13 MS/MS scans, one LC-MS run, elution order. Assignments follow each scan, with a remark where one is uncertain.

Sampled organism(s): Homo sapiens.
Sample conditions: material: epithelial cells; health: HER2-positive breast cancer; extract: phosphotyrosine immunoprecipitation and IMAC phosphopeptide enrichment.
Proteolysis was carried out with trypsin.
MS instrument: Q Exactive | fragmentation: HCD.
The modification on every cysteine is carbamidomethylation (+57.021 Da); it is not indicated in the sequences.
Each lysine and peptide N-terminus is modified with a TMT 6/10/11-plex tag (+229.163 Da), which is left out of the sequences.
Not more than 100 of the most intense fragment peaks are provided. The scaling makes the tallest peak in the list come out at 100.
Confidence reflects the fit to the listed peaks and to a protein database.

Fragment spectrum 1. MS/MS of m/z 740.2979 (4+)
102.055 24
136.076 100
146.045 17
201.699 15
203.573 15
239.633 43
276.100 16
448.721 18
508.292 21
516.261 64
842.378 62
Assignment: DGGGPGGDYAAM(ox)GACPASEQGY(ph)EEMR (prob. 30%); or DGGGPGGDY(ph)AAMGACPASEQGYEEM(ox)R (prob. 15%); or DGGGPGGDY(ph)AAM(ox)GACPASEQGYEEMR (prob. 10%); or anything else (prob. 45%)
Peak identities, taking the likeliest candidate: 102.055 -> immonium E | 136.076 -> immonium Y | 276.100 -> internal-AM(ox)G | 516.261 -> b4 | 842.378 -> b8

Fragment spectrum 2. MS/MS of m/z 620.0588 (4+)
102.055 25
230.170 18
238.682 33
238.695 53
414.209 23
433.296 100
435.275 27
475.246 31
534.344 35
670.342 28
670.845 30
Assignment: SKGHY(ph)EVTGSDDETGK (prob. 70%); or S(ph)KGHYEVTGSDDETGK (prob. 10%); or anything else (prob. 20%)
Peak identities, taking the likeliest candidate: 102.055 -> immonium E | 230.170 -> whole tag | 414.209 -> b6+++ | 433.296 -> y2 | 534.344 -> y3 | 670.342 -> b7++ | 670.845 -> b7++ 13C

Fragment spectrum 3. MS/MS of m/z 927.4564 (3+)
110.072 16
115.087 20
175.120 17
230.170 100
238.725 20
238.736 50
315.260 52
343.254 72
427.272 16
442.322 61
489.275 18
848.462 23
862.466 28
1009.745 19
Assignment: LVPTGPTHREPS(ph)PVRY(ph)DNLSR (prob. 20%); or LVPT(ph)GPTHREPS(ph)PVRYDNLSR (prob. 15%); or LVPT(ph)GPTHREPSPVRY(ph)DNLSR (prob. 10%); or LVPTGPT(ph)HREPS(ph)PVRYDNLSR (prob. 5%); or anything else (prob. 50%)
Peak identities, taking the likeliest candidate: 110.072 -> immonium H | 175.120 -> y1 | 230.170 -> whole tag | 315.260 -> a1 | 343.254 -> b1 | 442.322 -> b2 | 489.275 -> y4

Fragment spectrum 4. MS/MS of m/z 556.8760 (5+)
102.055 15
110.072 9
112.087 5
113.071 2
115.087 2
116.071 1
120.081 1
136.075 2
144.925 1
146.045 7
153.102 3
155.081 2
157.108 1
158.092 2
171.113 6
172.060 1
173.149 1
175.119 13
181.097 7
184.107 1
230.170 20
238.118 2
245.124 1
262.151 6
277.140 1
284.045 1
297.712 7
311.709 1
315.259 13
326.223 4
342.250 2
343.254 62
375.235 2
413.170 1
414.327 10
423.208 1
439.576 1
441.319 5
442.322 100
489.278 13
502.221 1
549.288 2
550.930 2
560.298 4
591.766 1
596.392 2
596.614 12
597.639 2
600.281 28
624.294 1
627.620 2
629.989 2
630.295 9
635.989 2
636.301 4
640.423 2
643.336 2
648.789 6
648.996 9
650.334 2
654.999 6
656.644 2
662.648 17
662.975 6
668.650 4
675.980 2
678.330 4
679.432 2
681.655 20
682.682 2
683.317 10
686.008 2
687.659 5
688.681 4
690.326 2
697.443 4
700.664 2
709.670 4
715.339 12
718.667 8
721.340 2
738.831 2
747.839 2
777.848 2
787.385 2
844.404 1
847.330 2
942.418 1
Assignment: LVPTGPTHREPS(ph)PVRY(ph)DNLSR (prob. 98%)
Bond coverage: 11 of 20; Source protein: Palmitoyltransferase ZDHHC5 (ZDHHC5, Q9C0B5); Order not fixed by the main ion series: P3-T4, P6-S12, P13-V14, Y16-D17
Peak identities: 102.055 -> immonium E | 110.072 -> immonium H | 112.087 -> immonium R-NH3 | 136.075 -> immonium Y | 155.081 -> internal-GP | 157.108 -> y1-H2O | 158.092 -> y1-NH3 | 175.119 -> y1 | 230.170 -> whole tag | 245.124 -> y2-NH3 | 262.151 -> y2 | 315.259 -> a1 | 343.254 -> b1 | 375.235 -> y3 | 414.327 -> a2 | 423.208 -> internal-HRE | 442.322 -> b2 | 489.278 -> y4 | 502.221 -> y7++ | 591.766 -> y9-NH3++ | 600.281 -> y9++ | 640.423 -> b4 | 679.432 -> b5-H2O | 683.317 -> y11-H3PO4++ | 697.443 -> b5 | 747.839 -> y12-H3PO4++ | 847.330 -> y6

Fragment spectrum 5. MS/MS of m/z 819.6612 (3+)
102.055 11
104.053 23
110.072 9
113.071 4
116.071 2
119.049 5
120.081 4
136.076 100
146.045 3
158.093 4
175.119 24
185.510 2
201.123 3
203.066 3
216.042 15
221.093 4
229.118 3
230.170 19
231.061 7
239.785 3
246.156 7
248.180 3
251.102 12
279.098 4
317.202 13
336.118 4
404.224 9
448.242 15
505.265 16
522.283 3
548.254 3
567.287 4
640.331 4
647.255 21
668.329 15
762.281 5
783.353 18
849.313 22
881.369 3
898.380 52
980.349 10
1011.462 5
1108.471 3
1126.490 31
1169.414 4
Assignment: SMGYDDLDYGMMSDY(ph)GTAR (prob. 99%)
Bond coverage: 15 of 18; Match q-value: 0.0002; Source protein: Catenin delta-1 (CTNND1, O60716); Order not fixed by the main ion series: Y9-M11, G16-T17
Peak identities: 104.053 -> immonium M | 136.076 -> immonium Y | 158.093 -> y1-NH3 | 175.119 -> y1 | 201.123 -> internal-DL-CO | 203.066 -> internal-SD | 216.042 -> immonium Y(ph) | 221.093 -> internal-GY | 229.118 -> internal-DL | 230.170 -> whole tag | 231.061 -> internal-DD | 246.156 -> y2 | 251.102 -> internal-YD-CO | 279.098 -> internal-YD | 317.202 -> b1 | 336.118 -> internal-GYD | 404.224 -> y4 | 448.242 -> b2 | 505.265 -> b3 | 640.331 -> a4 | 647.255 -> y5 | 668.329 -> b4 | 762.281 -> y6 | 783.353 -> b5 | 849.313 -> y7 | 898.380 -> b6 | 980.349 -> y8 | 1011.462 -> b7 | 1108.471 -> b8-H2O | 1126.490 -> b8

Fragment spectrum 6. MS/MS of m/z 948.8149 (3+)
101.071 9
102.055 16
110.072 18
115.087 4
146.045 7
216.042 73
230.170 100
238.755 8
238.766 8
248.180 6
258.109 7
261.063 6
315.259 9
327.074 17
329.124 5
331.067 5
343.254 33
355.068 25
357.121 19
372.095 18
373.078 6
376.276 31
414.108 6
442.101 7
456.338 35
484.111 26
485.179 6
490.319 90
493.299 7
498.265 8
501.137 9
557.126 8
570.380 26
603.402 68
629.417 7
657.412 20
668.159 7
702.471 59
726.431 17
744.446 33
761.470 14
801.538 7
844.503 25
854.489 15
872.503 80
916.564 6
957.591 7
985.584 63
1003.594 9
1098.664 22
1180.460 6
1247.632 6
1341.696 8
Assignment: LINSSQLLY(ph)QEY(ph)SDVVLNK (prob. 95%)
Bond coverage: 16 of 18; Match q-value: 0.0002; Source protein: Rho guanine nucleotide exchange factor 5 (ARHGEF5, Q12774); Order not fixed by the main ion series: Q10-Y12
Peak identities: 101.071 -> immonium Q | 102.055 -> immonium E | 216.042 -> immonium Y(ph) | 230.170 -> whole tag | 258.109 -> internal-QE | 315.259 -> a1 | 329.124 -> internal-LY(ph)-CO | 331.067 -> internal-Y(ph)S | 343.254 -> b1 | 355.068 -> internal-EY(ph)-H2O | 357.121 -> internal-LY(ph) | 372.095 -> internal-Y(ph)Q | 373.078 -> internal-EY(ph) | 376.276 -> y1 | 456.338 -> b2 | 485.179 -> internal-LY(ph)Q | 490.319 -> y2 | 493.299 -> y7-H2O++ | 501.137 -> internal-Y(ph)QE | 570.380 -> b3 | 603.402 -> y3 | 629.417 -> a4 | 657.412 -> b4 | 702.471 -> y4 | 726.431 -> b5-H2O | 744.446 -> b5 | 801.538 -> y5 | 844.503 -> a6 | 854.489 -> b6-H2O | 872.503 -> b6 | 916.564 -> y6 | 957.591 -> a7 | 985.584 -> b7 | 1003.594 -> y7 | 1098.664 -> b8 | 1341.696 -> b9

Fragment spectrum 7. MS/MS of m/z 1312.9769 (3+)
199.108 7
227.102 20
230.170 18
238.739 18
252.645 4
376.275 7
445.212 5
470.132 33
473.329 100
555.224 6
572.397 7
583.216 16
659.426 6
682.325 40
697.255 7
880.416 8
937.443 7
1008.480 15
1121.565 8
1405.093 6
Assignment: YSSDPTGALTEDSIDDTFLPVPEY(ph)INQSVPK (prob. 70%); or YSSDPTGALTEDS(ph)IDDTFLPVPEYINQSVPK (prob. 5%); or YSSDPTGALTEDSIDDT(ph)FLPVPEYINQSVPK (prob. 5%); or YSSDPTGALT(ph)EDSIDDTFLPVPEYINQSVPK (prob. 5%)
Source protein: Epidermal growth factor receptor (EGFR, P00533)
Peak identities, taking the likeliest candidate: 199.108 -> internal-PT | 227.102 -> internal-PE | 230.170 -> whole tag | 376.275 -> y1 | 470.132 -> internal-PEY(ph) | 473.329 -> y2 | 572.397 -> y3 | 583.216 -> internal-PEY(ph)I | 659.426 -> y4 | 682.325 -> b4 | 697.255 -> internal-PEY(ph)IN | 880.416 -> b6 | 937.443 -> b7 | 1008.480 -> b8 | 1121.565 -> b9

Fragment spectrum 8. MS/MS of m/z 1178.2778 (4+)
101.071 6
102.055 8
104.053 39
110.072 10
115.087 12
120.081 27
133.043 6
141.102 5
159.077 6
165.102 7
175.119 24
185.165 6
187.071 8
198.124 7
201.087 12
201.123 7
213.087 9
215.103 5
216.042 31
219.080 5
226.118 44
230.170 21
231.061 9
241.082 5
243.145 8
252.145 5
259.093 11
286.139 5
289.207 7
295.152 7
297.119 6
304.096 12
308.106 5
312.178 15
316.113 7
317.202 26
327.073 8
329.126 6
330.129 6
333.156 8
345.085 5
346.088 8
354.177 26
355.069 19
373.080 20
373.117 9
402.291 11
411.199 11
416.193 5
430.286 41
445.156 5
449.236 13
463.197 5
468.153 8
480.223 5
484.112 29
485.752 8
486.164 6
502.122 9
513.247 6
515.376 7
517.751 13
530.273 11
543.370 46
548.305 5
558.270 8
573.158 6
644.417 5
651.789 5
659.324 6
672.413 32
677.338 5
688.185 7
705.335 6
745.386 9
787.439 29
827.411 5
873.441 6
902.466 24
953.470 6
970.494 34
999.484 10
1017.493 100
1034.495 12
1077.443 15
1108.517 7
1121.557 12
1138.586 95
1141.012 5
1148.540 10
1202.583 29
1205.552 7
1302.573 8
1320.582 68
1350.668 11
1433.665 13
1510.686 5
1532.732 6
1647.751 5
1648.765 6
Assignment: SLLEDDDMGDLVDAEEY(ph)LVPQQGFFCPDPAPGAGGM(ox)VHHR (prob. 85%); or anything else (prob. 15%)
Bond coverage: 19 of 39; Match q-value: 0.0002; Source protein: Receptor tyrosine-protein kinase erbB-2 (ERBB2, P04626); Order not fixed by the main ion series: A14-D28, P29-A30, P31-M36
Peak identities: 101.071 -> immonium Q | 102.055 -> immonium E | 104.053 -> immonium M | 110.072 -> immonium H | 120.081 -> immonium F | 133.043 -> immonium C(cam) | 159.077 -> internal-DA-CO | 175.119 -> y1 | 187.071 -> internal-DA | 198.124 -> internal-PQ-CO | 201.087 -> internal-AE | 213.087 -> internal-PD | 215.103 -> internal-VD | 216.042 -> immonium Y(ph) | 226.118 -> internal-PQ | 230.170 -> whole tag | 231.061 -> internal-DD | 241.082 -> internal-EE-H2O | 259.093 -> internal-EE | 286.139 -> internal-GDL | 289.207 -> a1 | 295.152 -> y2-NH3 | 304.096 -> internal-DMG | 308.106 -> internal-FC | 312.178 -> y2 | 316.113 -> internal-DAE | 317.202 -> b1 | 330.129 -> internal-AEE | 333.156 -> internal-QGF | 345.085 -> internal-EY(ph)-CO | 346.088 -> internal-DDD | 354.177 -> internal-PQQ | 355.069 -> internal-EY(ph)-H2O | 373.080 -> internal-EY(ph) | 373.117 -> internal-CPD | 402.291 -> a2 | 411.199 -> internal-PQQG | 430.286 -> b2 | 445.156 -> internal-DAEE | 449.236 -> y3 | 468.153 -> internal-EY(ph)L-H2O | 480.223 -> internal-QGFF | 484.112 -> internal-EEY(ph)-H2O | 485.752 -> y10-CH4SO++ | 486.164 -> internal-EY(ph)L | 502.122 -> internal-EEY(ph) | 515.376 -> a3 | 517.751 -> y10++ | 543.370 -> b3 | 548.305 -> y4 | 558.270 -> internal-PQQGF | 573.158 -> internal-AEEY(ph) | 644.417 -> a4 | 672.413 -> b4 | 705.335 -> internal-PQQGFF | 745.386 -> y7-CH4SO | 787.439 -> b5 | 873.441 -> y9-CH4SO | 902.466 -> b6 | 970.494 -> y10-CH4SO | 999.484 -> b7-H2O | 1017.493 -> b7 | 1034.495 -> y10 | 1138.586 -> y12-CH4SO | 1148.540 -> b8 | 1202.583 -> y12 | 1205.552 -> b9 | 1302.573 -> b10-H2O | 1320.582 -> b10 | 1350.668 -> y14-CH4SO | 1433.665 -> b11 | 1510.686 -> y15-CH4SO | 1532.732 -> b12 | 1647.751 -> b13 | 1648.765 -> b13 13C

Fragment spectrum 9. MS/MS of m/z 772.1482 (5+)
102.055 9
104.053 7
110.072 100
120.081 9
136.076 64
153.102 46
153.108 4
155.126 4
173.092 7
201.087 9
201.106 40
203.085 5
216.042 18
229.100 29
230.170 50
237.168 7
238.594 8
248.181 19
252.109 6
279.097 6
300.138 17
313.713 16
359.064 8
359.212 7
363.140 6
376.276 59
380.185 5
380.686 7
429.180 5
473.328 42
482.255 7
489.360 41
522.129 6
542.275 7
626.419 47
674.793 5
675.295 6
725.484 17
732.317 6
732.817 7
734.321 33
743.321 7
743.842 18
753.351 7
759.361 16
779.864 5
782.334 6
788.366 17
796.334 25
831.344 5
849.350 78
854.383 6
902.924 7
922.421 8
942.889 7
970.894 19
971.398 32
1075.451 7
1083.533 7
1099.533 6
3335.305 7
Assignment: EMEDDPAGHHNEYEGIPMAEEYDY(ph)VHLK (prob. 85%); or EMEDDPAGHHNEYEGIPMAEEY(ph)DYVHLK (prob. 5%)
Bond coverage: 12 of 27; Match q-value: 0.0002; Source protein: Embryonal Fyn-associated substrate (EFS, O43281); Order not fixed by the main ion series: M2-D4, P6-H10, N11-E12, Y13-G15, I16-M18, A19-Y22, D23-Y24
Peak identities, taking the likeliest candidate: 102.055 -> immonium E | 104.053 -> immonium M | 110.072 -> immonium H | 136.076 -> immonium Y | 173.092 -> internal-AE-CO | 201.087 -> internal-AE | 201.106 -> internal-PM-CO | 203.085 -> internal-MA | 216.042 -> immonium Y(ph) | 229.100 -> internal-PM | 230.170 -> whole tag | 252.109 -> internal-HN | 279.097 -> internal-YD | 300.138 -> internal-PMA | 313.713 -> y3++ | 359.064 -> internal-DY(ph) | 359.212 -> b1 | 376.276 -> y1 | 429.180 -> internal-PMAE | 489.360 -> y2 | 522.129 -> internal-YDY(ph) | 542.275 -> y6++ | 626.419 -> y3 | 674.793 -> b10++ | 675.295 -> b10++ 13C | 725.484 -> y4 | 734.321 -> b4 | 743.842 -> y9-H2O++ | 788.366 -> y10++ | 796.334 -> b12++ | 831.344 -> b5-H2O | 849.350 -> b5 | 970.894 -> b15++ | 971.398 -> b15++ 13C | 1083.533 -> y6

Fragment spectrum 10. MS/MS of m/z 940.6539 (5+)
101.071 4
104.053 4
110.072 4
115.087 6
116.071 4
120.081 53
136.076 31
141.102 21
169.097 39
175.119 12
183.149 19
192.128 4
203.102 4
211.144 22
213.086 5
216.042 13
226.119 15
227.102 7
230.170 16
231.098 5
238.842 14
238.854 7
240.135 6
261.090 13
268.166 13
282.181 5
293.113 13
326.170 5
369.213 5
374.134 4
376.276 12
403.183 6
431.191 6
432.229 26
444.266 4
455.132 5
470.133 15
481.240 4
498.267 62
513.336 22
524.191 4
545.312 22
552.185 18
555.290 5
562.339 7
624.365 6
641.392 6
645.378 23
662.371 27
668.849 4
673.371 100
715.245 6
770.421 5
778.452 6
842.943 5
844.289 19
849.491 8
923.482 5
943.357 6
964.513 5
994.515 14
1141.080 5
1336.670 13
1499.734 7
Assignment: SDLQPPNY(ph)YEVMEFDPLAPAVTTEAIYEEIDAHQHK (prob. 50%); or SDLQPPNYY(ph)EVMEFDPLAPAVTTEAIYEEIDAHQHK (prob. 30%); or SDLQPPNYYEVMEFDPLAPAVTTEAIY(ph)EEIDAHQHK (prob. 5%)
Source protein: TOM1-like protein 1 (TOM1L1, O75674)
Peak identities, taking the likeliest candidate: 101.071 -> immonium Q | 104.053 -> immonium M | 110.072 -> immonium H | 120.081 -> immonium F | 136.076 -> immonium Y | 216.042 -> immonium Y(ph) | 230.170 -> whole tag | 240.135 -> internal-APA | 268.166 -> internal-PAV | 282.181 -> internal-PLA | 326.170 -> internal-DPL | 369.213 -> internal-PAVT | 376.276 -> y1 | 403.183 -> internal-HQH | 432.229 -> b2 | 455.132 -> internal-PNY(ph) | 513.336 -> y2 | 545.312 -> b3 | 552.185 -> internal-PPNY(ph) | 624.365 -> y3-NH3 | 641.392 -> y3 | 645.378 -> a4 | 673.371 -> b4 | 715.245 -> internal-PPNY(ph)Y | 770.421 -> b5 | 778.452 -> y4 | 844.289 -> internal-PPNY(ph)YE | 849.491 -> y5 | 964.513 -> y6 | 1141.080 -> y18++

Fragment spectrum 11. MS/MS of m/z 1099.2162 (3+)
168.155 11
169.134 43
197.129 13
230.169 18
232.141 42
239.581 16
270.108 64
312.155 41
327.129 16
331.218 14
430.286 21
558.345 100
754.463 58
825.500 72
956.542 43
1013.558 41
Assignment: TVQPVAMGPDGLPVDASSVSNNY(ph)IQTLGR (prob. 45%); or TVQPVAMGPDGLPVDASSVS(ph)NNYIQTLGR (prob. 15%); or TVQPVAMGPDGLPVDASS(ph)VSNNYIQTLGR (prob. 10%); or TVQPVAMGPDGLPVDAS(ph)SVSNNYIQTLGR (prob. 10%); or anything else (prob. 20%)
Peak identities, taking the likeliest candidate: 169.134 -> internal-PV-CO | 197.129 -> internal-PV | 230.169 -> whole tag | 232.141 -> y2 | 270.108 -> internal-GPD | 312.155 -> internal-PVD | 327.129 -> internal-GPDG | 331.218 -> b1 | 430.286 -> b2 | 558.345 -> b3 | 754.463 -> b5 | 825.500 -> b6 | 956.542 -> b7 | 1013.558 -> b8

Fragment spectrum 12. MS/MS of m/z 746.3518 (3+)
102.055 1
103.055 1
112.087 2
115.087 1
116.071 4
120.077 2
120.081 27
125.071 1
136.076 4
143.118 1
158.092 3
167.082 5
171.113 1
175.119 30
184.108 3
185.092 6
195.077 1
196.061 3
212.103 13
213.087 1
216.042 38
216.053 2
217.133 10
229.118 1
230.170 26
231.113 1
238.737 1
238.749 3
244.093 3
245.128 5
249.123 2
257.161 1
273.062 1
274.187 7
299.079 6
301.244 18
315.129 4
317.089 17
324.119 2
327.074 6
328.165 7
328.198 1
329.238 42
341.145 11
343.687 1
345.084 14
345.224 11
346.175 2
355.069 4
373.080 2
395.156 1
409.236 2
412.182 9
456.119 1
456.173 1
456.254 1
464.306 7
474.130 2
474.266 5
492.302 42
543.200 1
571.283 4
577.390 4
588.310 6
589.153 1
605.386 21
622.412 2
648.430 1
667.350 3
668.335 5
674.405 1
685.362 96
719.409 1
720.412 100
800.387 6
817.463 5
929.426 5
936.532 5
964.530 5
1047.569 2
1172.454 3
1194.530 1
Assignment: VYIDPFTY(ph)EDPNEAVR (prob. 95%)
Bond coverage: 15 of 15; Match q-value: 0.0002; Order not fixed by the main ion series: none
Peak identities: 102.055 -> immonium E | 112.087 -> immonium R-NH3 | 120.081 -> immonium F | 136.076 -> immonium Y | 143.118 -> internal-AV-CO | 158.092 -> y1-NH3 | 171.113 -> internal-AV | 175.119 -> y1 | 184.108 -> internal-PN-CO | 185.092 -> internal-DP-CO | 212.103 -> internal-PN | 213.087 -> internal-DP | 216.042 -> immonium Y(ph) | 217.133 -> internal-PF-CO | 229.118 -> internal-ID | 230.170 -> whole tag | 231.113 -> internal-FT-H2O | 244.093 -> internal-NE | 245.128 -> internal-PF | 249.123 -> internal-FT | 257.161 -> y2-NH3 | 274.187 -> y2 | 301.244 -> a1 | 315.129 -> internal-NEA | 317.089 -> internal-TY(ph)-CO | 327.074 -> internal-TY(ph)-H2O | 328.165 -> internal-PFT-H2O | 328.198 -> y3-NH3 | 329.238 -> b1 | 341.145 -> internal-PNE | 345.084 -> internal-TY(ph) | 345.224 -> y3 | 346.175 -> internal-PFT | 355.069 -> internal-Y(ph)E-H2O | 373.080 -> internal-Y(ph)E | 412.182 -> internal-PNEA | 456.119 -> internal-TY(ph)E-H2O | 456.173 -> internal-EDPN | 456.254 -> y4-H2O | 464.306 -> a2 | 474.130 -> internal-TY(ph)E | 474.266 -> y4 | 492.302 -> b2 | 571.283 -> y5-NH3 | 577.390 -> a3 | 588.310 -> y5 | 589.153 -> internal-TY(ph)ED | 605.386 -> b3 | 667.350 -> y6-H2O | 668.335 -> y6-NH3 | 685.362 -> y6 | 720.412 -> b4 | 800.387 -> y7 | 817.463 -> b5 | 929.426 -> y8 | 936.532 -> a6 | 964.530 -> b6 | 1047.569 -> b7-H2O | 1172.454 -> y9

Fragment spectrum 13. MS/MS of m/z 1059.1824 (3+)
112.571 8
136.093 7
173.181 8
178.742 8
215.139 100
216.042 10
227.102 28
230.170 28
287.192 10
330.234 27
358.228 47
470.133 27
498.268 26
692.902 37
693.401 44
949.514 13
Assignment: GAPPSTFKGT(ph)PTAENPEY(ph)LGLDVPV (prob. 35%); or GAPPSTFKGT(ph)PT(ph)AENPEYLGLDVPV (prob. 5%); or GAPPS(ph)TFKGTPTAENPEY(ph)LGLDVPV (prob. 5%); or GAPPST(ph)FKGTPTAENPEY(ph)LGLDVPV (prob. 5%); or anything else (prob. 50%)
Peak identities, taking the likeliest candidate: 215.139 -> y2 | 216.042 -> immonium Y(ph) | 227.102 -> internal-PE | 230.170 -> whole tag | 287.192 -> b1 | 330.234 -> a2 | 358.228 -> b2 | 470.133 -> internal-PEY(ph) | 692.902 -> b10-H3PO4++ | 693.401 -> b10-H3PO4++ 13C